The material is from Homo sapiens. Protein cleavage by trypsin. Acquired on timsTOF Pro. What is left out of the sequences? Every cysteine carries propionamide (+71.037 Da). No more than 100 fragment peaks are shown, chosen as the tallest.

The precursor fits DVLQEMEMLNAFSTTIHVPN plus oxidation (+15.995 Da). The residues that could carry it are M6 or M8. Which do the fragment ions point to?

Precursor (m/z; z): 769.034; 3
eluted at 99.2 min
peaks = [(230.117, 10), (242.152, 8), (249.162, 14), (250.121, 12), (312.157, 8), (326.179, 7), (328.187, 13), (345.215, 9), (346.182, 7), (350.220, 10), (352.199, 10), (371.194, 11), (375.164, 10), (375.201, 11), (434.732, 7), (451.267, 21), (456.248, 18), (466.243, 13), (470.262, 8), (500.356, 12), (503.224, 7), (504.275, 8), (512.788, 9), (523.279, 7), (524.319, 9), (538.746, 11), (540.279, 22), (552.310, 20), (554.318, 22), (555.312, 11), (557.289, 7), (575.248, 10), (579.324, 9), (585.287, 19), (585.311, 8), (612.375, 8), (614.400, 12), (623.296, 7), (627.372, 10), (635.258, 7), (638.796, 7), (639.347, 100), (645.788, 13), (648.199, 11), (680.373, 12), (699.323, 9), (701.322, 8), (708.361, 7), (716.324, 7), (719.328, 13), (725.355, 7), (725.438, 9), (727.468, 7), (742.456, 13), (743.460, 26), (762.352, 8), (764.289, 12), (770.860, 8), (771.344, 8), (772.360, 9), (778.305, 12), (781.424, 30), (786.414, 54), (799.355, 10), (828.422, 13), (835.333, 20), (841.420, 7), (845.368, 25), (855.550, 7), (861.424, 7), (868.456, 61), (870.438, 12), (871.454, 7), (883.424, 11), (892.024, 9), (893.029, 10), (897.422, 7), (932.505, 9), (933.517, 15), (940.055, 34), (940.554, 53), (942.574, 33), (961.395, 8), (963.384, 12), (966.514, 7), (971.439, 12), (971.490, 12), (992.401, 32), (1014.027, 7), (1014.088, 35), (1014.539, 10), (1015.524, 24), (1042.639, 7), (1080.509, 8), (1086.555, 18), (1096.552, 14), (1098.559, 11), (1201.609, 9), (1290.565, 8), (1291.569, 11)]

It sits on M8: DVLQEMEM[Oxidation]LNAFSTTIHVPN. ion(s): b6 at 716.324 and b7 at 845.368 | fits: M8 | does not fit: M6.

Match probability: 98%
Fragment ions: y8 868.46, b8 992.40, y7 781.42, b7 845.37, y9 1015.52, int. TIHV 451.27, b5 585.29, y10 1086.56, b4 456.25, b3 328.19, y4 466.24, y6 680.37, b11 M+1 1291.57, int. LQE 371.19, int. TIH 352.20, int. IHV 350.22, y2 230.12, y5 579.32, y3-NH3 312.16, b11 1290.57, int. VLQE 470.26, a5 557.29, b6 716.32, y8++ 434.73